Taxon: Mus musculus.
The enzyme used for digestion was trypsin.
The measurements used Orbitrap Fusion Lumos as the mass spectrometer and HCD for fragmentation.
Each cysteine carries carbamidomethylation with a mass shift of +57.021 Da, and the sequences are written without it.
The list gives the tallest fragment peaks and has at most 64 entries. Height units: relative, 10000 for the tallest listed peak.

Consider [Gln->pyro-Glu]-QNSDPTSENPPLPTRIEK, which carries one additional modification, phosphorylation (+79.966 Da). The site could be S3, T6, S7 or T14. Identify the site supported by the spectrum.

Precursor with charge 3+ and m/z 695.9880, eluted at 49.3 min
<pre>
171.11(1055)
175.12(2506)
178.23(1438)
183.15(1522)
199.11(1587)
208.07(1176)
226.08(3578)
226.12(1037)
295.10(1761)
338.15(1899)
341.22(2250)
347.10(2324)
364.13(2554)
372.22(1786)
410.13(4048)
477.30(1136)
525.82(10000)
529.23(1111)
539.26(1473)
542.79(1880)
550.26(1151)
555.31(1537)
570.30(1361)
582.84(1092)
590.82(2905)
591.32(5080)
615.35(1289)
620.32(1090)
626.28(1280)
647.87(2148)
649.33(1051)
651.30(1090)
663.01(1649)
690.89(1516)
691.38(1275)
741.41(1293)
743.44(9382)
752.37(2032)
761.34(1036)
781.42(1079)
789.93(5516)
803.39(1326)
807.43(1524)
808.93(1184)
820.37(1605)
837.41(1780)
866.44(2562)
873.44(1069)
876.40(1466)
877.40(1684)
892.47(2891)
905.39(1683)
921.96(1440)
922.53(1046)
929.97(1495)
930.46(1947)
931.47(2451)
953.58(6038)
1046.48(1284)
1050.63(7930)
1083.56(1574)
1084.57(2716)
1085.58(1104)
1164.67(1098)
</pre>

The site turns out to be S3: [Gln->pyro-Glu]-QNS[Phospho]DPTSENPPLPTRIEK. Agreement with y13++ at 741.41 and y14++ at 789.93 is found for S3 but not for T6. The fragment evidence, y13++ at 741.41 and y14++ at 789.93, agrees with S3 but not with S7. Checked against y9++ at 525.82, y6 at 743.44 and y9 at 1050.63: S3 fits, no fit for T14.

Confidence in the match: very high, 99%
Peak assignments:
743.44 y6
372.22 y6++
953.58 y8 +PL
477.30 y8++
1050.63 y9 +P
525.82 y9++
1164.67 y10 +N
582.84 y10++
741.41 y13++ +TSE
789.93 y14++ +P
226.08 b2 +[Gln->pyro-Glu]-QN
781.42 y14-NH3++
208.07 b2-H2O
295.10 b3-H3PO4
410.13 b4-H3PO4
171.11 internal PT-CO
199.11 internal PT
529.23 internal PTSEN